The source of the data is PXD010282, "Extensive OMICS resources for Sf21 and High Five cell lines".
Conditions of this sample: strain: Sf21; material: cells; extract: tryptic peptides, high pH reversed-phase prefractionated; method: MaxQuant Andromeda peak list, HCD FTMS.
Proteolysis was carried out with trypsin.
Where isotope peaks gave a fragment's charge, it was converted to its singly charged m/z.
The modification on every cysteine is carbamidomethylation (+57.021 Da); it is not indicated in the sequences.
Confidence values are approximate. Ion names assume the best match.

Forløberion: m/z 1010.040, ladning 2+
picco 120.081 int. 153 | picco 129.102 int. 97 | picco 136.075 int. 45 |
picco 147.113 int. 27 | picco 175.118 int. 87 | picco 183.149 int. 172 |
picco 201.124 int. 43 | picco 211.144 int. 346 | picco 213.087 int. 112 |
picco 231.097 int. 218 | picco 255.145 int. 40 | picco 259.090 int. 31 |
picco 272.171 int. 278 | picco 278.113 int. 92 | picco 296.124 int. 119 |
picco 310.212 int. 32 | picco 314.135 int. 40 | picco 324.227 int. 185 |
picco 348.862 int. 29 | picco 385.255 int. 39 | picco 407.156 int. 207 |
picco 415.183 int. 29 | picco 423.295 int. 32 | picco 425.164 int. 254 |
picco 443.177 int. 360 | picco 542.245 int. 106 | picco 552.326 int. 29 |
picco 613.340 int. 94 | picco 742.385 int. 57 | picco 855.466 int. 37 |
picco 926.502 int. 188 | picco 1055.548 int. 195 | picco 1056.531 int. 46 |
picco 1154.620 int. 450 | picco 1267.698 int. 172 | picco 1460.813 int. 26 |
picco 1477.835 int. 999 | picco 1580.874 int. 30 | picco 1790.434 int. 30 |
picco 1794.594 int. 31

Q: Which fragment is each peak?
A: y1 175.12; internal-PL-CO 183.15; internal-PL 211.14; b2 213.09; internal-TE 231.10; y2-NH3 255.15; y2 272.17; b3-H2O 296.12; internal-VPL 310.21; b3 314.14; internal-PLI 324.23; y3 385.26; a4 415.18; internal-VPLI 423.30; b4-H2O 425.16; b4 443.18; b5 542.25; y5 613.34; y6 742.39; y7 855.47; y8 926.50; y9 1055.55; y10 1154.62; y11 1267.70; y13-NH3 1460.81; y13 1477.84

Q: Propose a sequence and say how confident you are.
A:
#1 [Gln->pyro-Glu]-QTTEVPLIVEALENNLPR, probability 0.99